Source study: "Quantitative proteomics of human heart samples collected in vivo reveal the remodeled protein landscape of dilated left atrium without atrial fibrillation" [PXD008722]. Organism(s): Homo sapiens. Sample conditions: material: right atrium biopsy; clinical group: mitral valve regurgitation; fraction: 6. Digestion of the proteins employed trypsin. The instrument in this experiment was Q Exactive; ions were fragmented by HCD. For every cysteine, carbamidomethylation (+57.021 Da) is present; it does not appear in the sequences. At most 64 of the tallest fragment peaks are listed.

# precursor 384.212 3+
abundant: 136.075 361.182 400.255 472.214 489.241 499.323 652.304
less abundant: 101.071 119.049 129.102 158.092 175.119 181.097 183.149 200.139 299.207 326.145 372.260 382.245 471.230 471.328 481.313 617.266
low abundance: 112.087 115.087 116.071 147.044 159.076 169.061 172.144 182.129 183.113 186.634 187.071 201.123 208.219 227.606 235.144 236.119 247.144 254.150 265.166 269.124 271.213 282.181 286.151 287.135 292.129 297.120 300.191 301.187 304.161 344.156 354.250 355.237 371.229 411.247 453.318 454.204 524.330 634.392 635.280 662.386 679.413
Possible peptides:
1) KATVVYQGER (prob. 0.99)
Modifications: none; Formula: C50H83N15O16; Calculated monoisotopic mass: 1149.6142 Da; Share of listed intensity explained: 84%
Annotated peaks: 101.071 immonium Q, 112.087 immonium R-NH3, 136.075 immonium Y, 158.092 y1-NH3, 159.076 int(GE-CO), 169.061 int(GE-H2O), 172.144 a2, 175.119 y1, 181.097 y3²⁺, 182.129 b2-H2O, 183.113 b2-NH3, 187.071 int(GE), 200.139 b2, 201.123 int(TV), 236.119 y4-H2O²⁺, 282.181 int(TVV-H2O), 286.151 y2-H2O, 287.135 y2-NH3, 292.129 int(YQ), 300.191 int(TVV), 301.187 b3, 304.161 y2, 344.156 y3-NH3, 361.182 y3, 371.229 int(ATVV), 372.260 a4, 382.245 b4-H2O, 400.255 b4, 471.230 y4-H2O, 471.328 a5, 472.214 y4-NH3, 481.313 b5-H2O, 489.241 y4, 499.323 b5, 634.392 a6, 635.280 y5-NH3, 652.304 y5, 662.386 b6